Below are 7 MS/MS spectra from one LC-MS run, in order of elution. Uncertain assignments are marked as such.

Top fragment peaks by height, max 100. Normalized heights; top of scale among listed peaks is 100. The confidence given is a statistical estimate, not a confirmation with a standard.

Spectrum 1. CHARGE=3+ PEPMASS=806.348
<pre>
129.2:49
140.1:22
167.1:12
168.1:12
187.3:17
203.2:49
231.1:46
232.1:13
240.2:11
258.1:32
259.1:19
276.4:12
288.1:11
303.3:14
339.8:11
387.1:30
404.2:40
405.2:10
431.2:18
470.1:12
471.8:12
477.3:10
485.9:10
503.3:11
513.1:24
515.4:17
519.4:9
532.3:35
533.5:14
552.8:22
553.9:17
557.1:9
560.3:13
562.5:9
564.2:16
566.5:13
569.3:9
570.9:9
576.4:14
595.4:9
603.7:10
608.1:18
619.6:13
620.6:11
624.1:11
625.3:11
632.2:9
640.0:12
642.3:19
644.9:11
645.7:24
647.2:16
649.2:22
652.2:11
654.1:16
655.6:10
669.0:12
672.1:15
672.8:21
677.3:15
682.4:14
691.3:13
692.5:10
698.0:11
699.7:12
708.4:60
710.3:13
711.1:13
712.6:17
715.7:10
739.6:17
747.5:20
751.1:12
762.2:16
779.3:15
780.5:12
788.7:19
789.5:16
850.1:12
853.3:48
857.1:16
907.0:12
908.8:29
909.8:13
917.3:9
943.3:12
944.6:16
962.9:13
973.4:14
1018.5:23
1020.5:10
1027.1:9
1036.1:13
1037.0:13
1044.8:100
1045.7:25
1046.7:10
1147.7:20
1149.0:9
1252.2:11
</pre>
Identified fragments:
m/z 404.2: y3 +QEK
m/z 532.3: y4 +K
m/z 1018.5: y8
m/z 788.7: y13(2+)
m/z 853.3: y14(2+) +E
m/z 231.1: b2 +TE
m/z 288.1: b3 +G
m/z 699.7: b12(2+)
m/z 129.2: y1-H2O
m/z 1044.8: y18-H3PO4(2+)
m/z 708.4: b13-H3PO4(2+)
m/z 203.2: a2
m/z 405.2: y3+i
ID: TEGS[Phospho]EQEGENEKDEEIKQEK at M+1
Assignment confidence: firm, 98%

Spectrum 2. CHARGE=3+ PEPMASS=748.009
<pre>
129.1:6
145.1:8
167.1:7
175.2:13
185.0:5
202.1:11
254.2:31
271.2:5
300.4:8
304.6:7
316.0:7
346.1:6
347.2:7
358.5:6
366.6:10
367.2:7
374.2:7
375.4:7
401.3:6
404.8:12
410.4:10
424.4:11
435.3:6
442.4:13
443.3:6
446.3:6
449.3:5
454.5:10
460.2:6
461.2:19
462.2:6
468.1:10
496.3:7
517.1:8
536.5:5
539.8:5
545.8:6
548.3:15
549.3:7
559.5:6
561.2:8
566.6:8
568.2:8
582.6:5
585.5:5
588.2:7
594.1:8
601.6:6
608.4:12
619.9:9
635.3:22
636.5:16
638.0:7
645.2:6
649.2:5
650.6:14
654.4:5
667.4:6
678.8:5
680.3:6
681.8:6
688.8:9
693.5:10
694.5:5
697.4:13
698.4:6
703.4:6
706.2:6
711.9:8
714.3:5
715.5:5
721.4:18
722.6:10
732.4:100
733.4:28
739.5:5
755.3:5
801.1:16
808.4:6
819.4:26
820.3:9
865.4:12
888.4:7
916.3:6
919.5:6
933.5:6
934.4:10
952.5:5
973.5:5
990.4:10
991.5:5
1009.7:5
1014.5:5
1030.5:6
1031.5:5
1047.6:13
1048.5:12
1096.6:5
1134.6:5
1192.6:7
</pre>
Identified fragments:
m/z 175.2: y1 +R
m/z 374.2: y4 +AGA
m/z 461.2: y5 +S
m/z 548.3: y6 +S
m/z 635.3: y7 +S
m/z 732.4: y8 +P
m/z 933.5: y10 +NS
m/z 990.4: y11 +G
m/z 1047.6: y12 +G
m/z 1134.6: y13 +S
m/z 254.2: b2 +RP
m/z 442.4: b4 +TS
m/z 934.4: b20(2+)
m/z 608.4: b6-H3PO4
m/z 721.4: b7-H3PO4
m/z 808.4: b8-H3PO4
m/z 888.4: b8-H2O
m/z 404.8: b8-H3PO4(2+)
m/z 865.4: b9-H3PO4
m/z 952.5: b10-H3PO4
m/z 1096.6: b12-H3PO4
m/z 129.1: a1
m/z 410.4: b7(2+) or y9(2+)
m/z 819.4: b7 or y9
m/z 462.2: y5+i
m/z 733.4: y8+i
m/z 991.5: y11+i
ID: RPTSPS[Phospho]ISGSGSGGNSPSSSAGAR at M+1
Assignment confidence: tentative, 45%
Other possibilities: RPTS[Phospho]PSISGSGSGGNSPSSSAGAR at M+1, speculative, 30%; RPTSPSIS[Phospho]GSGSGGNSPSSSAGAR at M+1, speculative, 10%; RPT[Phospho]SPSISGSGSGGNSPSSSAGAR at M+1, speculative, 10%
These differ only in where the modification sits.

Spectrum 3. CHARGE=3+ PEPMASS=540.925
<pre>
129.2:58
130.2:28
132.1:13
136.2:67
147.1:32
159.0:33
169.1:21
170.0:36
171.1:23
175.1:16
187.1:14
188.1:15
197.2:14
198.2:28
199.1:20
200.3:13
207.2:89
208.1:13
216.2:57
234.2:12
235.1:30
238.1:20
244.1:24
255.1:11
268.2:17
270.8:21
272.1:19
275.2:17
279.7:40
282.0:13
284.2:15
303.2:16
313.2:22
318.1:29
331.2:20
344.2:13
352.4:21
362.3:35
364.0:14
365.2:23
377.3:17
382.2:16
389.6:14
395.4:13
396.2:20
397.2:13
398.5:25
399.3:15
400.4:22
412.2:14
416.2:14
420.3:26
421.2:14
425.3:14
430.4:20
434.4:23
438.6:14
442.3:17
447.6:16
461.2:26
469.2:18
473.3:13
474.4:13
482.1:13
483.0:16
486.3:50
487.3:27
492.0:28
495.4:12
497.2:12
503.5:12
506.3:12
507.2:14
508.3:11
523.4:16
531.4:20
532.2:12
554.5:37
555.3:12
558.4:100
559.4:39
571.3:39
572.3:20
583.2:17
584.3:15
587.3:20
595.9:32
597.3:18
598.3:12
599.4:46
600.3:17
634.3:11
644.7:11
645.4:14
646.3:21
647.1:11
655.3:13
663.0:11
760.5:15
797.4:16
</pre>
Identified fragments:
m/z 147.1: y1 +K
m/z 331.2: y3 +SP
m/z 486.3: b4
m/z 599.4: b5 +I
m/z 645.4: b11(2+)
m/z 344.2: a3
m/z 129.2: a1 or y1-H2O
m/z 136.2: Y immonium
m/z 600.3: b5+i
ID: RNTNIYS[Phospho]SSVSSPK at M+1
Assignment confidence: speculative, 20%
Other possibilities: RNTNIYSS[Phospho]SVSSPK at M+1, speculative, 15%; RNTNIY[Phospho]SSSVSSPK at M+1, speculative, 15%
These differ only in where the modification sits.

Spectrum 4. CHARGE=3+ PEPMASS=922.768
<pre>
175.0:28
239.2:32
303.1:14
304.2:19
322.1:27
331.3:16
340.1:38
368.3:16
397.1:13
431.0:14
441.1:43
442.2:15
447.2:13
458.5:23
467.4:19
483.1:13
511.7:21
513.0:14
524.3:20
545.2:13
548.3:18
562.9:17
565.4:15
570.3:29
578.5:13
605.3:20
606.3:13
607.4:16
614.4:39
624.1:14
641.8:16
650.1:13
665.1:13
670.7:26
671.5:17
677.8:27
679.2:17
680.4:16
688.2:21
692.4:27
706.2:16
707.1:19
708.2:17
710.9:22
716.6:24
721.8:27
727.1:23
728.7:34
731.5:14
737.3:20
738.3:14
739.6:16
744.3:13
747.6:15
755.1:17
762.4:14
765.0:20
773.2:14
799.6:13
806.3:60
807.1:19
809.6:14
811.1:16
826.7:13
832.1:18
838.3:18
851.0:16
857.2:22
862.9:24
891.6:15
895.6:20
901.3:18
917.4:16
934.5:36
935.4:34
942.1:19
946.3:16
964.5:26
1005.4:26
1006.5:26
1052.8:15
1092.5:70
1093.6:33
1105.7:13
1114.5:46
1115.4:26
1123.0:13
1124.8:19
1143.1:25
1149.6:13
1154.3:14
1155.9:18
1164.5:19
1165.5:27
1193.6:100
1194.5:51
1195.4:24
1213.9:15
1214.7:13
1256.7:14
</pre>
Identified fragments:
m/z 175.0: y1 +R
m/z 303.1: y2 +Q
m/z 605.3: y5 +SSQ
m/z 692.4: y6 +S
m/z 806.3: y7 +N
m/z 934.5: y8 +Q
m/z 1005.4: y9 +A
m/z 1092.5: y10 +S
m/z 1193.6: y11 +T
m/z 1114.5: y20(2+)
m/z 340.1: b3 +TTH
m/z 441.1: b4 +T
m/z 737.3: b13(2+)
m/z 917.4: y8-NH3
m/z 322.1: b3-H2O
m/z 442.2: b4+i
m/z 807.1: y7+i
m/z 1093.6: y10+i
m/z 1194.5: y11+i
ID: TTHTPNRSS[Phospho]PLSNVTSAQNSSSQQR at M+1
Assignment confidence: fair, 75%
Other possibilities: TTHTPNRS[Phospho]SPLSNVTSAQNSSSQQR at M+1, speculative, 10%; TTHT[Phospho]PNRSSPLSNVTSAQNSSSQQR at M+1, speculative, 5%
These differ only in where the modification sits.

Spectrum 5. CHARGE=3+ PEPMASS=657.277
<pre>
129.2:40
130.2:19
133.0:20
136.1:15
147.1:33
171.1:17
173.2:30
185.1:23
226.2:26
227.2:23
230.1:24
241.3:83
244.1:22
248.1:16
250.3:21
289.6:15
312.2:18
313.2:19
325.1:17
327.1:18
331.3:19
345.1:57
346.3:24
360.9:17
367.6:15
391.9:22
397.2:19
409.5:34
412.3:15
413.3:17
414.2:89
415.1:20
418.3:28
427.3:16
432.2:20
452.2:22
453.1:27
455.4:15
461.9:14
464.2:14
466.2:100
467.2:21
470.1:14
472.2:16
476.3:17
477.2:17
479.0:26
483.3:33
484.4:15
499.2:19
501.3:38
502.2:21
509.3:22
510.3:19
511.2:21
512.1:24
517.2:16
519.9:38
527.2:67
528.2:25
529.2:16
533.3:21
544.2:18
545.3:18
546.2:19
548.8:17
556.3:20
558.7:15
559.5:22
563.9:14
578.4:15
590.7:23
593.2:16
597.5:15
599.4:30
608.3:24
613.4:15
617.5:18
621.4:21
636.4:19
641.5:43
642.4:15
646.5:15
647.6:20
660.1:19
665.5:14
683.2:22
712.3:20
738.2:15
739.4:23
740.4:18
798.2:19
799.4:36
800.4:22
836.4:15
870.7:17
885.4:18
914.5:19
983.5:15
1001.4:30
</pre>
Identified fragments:
m/z 147.1: y1 +K
m/z 248.1: y2 +T
m/z 345.1: y3 +P
m/z 173.2: y3(2+)
m/z 512.1: y4 +S[Phospho]
m/z 712.3: y6 +LS
m/z 799.4: y7 +S
m/z 914.5: y8 +D
m/z 244.1: b2 +RS
m/z 331.3: b3 +S
m/z 432.2: b4 +T
m/z 501.3: y5-H3PO4
m/z 226.2: b2-H2O
m/z 129.2: a1 or y1-H2O
m/z 414.2: y4-H3PO4 or b4-H2O
m/z 800.4: y7+i
ID: RSSTINNDS[Phospho]DSLSS[Phospho]PTK at M+1
Assignment confidence: speculative, 30%
Other possibilities: RSST[Phospho]INNDSDSLS[Phospho]SPTK at M+1, speculative, 25%; RSS[Phospho]TINNDSDSLS[Phospho]SPTK at M+1, speculative, 10%; RSST[Phospho]INNDSDSLSS[Phospho]PTK at M+1, speculative, 10%
These differ only in where the modification sits.

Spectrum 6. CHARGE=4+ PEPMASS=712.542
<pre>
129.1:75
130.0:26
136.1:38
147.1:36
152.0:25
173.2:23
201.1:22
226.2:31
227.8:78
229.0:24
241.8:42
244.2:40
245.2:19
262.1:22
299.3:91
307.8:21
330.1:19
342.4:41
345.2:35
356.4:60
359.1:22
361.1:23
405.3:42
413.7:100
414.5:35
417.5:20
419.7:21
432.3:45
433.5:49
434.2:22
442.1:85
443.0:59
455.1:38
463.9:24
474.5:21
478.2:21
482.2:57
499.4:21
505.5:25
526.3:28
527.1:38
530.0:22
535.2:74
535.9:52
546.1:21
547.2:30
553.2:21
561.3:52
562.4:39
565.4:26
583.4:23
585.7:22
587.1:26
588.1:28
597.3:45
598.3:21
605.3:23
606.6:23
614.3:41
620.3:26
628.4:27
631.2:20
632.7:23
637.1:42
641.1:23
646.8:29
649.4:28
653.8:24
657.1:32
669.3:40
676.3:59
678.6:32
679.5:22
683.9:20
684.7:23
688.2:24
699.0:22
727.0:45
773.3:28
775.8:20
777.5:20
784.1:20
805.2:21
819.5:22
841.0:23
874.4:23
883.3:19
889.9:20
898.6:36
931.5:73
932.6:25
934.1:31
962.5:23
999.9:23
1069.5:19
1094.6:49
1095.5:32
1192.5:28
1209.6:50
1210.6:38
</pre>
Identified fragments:
m/z 262.1: y2 +SR
m/z 361.1: y3 +V
m/z 432.3: y4 +A
m/z 561.3: y5 +E
m/z 676.3: y6 +D
m/z 805.2: y7 +E
m/z 1192.5: y10 +YGS[Phospho]
m/z 775.8: y13(2+) +DKD
m/z 889.9: y15(2+) +LD
m/z 345.2: b3 +RGM
m/z 173.2: b3(2+)
m/z 482.2: b4 +H
m/z 241.8: b4(2+)
m/z 597.3: b5 +D
m/z 299.3: b5(2+)
m/z 356.4: b6(2+) +N
m/z 413.7: b7(2+) +N[Deamidated]
m/z 883.3: b8 +G
m/z 1069.5: b10 +AD
m/z 535.2: b10(2+)
m/z 649.4: b12(2+) +LD
m/z 874.4: y8-H3PO4
m/z 931.5: y9-H3PO4
m/z 605.3: y11-H3PO4(2+)
m/z 727.0: y13-H3PO4(2+)
m/z 841.0: y15-H3PO4(2+)
m/z 898.6: y16-H3PO4(2+)
m/z 934.1: y17-H3PO4(2+)
m/z 962.5: y18-H3PO4(2+)
m/z 819.5: b15-H2O(2+)
m/z 129.1: a1
m/z 688.2: parent-H3PO4(4+)
m/z 136.1: Y immonium
m/z 598.3: b5+i
m/z 932.6: y9-H3PO4+i
ID: RGMHDNN[Deamidated]GADLDDKDYGS[Phospho]EDEAVSR
Assignment confidence: good, 85%
Other possibilities: RGMHDN[Deamidated]NGADLDDKDYGS[Phospho]EDEAVSR, speculative, 5%

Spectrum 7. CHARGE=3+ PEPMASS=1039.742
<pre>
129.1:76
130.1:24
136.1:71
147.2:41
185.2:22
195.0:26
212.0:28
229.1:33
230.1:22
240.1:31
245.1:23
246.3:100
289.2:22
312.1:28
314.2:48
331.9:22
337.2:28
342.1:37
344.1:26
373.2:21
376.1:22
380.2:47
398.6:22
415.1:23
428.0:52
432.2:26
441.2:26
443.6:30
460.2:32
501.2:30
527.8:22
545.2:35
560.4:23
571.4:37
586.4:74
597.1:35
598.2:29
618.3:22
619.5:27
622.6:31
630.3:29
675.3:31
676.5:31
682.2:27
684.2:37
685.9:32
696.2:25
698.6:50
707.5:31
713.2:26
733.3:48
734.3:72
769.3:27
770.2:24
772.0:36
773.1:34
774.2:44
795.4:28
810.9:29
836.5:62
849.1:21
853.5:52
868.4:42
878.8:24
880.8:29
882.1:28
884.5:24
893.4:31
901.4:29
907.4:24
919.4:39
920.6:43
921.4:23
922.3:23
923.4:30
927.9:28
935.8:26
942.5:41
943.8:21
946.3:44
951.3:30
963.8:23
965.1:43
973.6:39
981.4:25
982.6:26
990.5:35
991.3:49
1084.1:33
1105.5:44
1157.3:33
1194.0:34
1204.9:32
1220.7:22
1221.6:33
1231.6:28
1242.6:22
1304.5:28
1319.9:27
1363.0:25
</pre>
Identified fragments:
m/z 147.2: y1 +K
m/z 246.3: y2 +V
m/z 618.3: y5 +KDE
m/z 733.3: y6 +D
m/z 919.4: y8 +GE
m/z 990.5: y9 +A
m/z 1105.5: y10 +D
m/z 1220.7: y11 +D
m/z 675.3: y12(2+) +E
m/z 880.8: y15(2+) +DDT[Phospho]
m/z 289.2: b2 +KC[Carbamidomethyl]
m/z 376.1: b3 +S
m/z 560.4: b5 +PS
m/z 707.5: b6 +F
m/z 836.5: b7 +E
m/z 1242.6: b10 +QYD
m/z 884.5: b14(2+)
m/z 136.1: Y immonium
ID: KC[Carbamidomethyl]SPSFEQYDNDDT[Phospho]EDDAGEDKDEVK at M+1
Assignment confidence: fair, 75%
Other possibilities: KC[Carbamidomethyl]SPSFEQY[Phospho]DNDDTEDDAGEDKDEVK at M+1, speculative, 15%
These differ only in where the modification sits.

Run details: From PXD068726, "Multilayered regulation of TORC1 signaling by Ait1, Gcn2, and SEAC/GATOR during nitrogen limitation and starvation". The sample was prepared from Saccharomyces cerevisiae. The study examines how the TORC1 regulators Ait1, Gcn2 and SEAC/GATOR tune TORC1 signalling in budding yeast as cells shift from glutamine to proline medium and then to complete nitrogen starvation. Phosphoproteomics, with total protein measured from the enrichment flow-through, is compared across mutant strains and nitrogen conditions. Digestion of the proteins employed trypsin. The instrument was Orbitrap Fusion Lumos. Expect fragment mass errors of up to 0.5 m/z.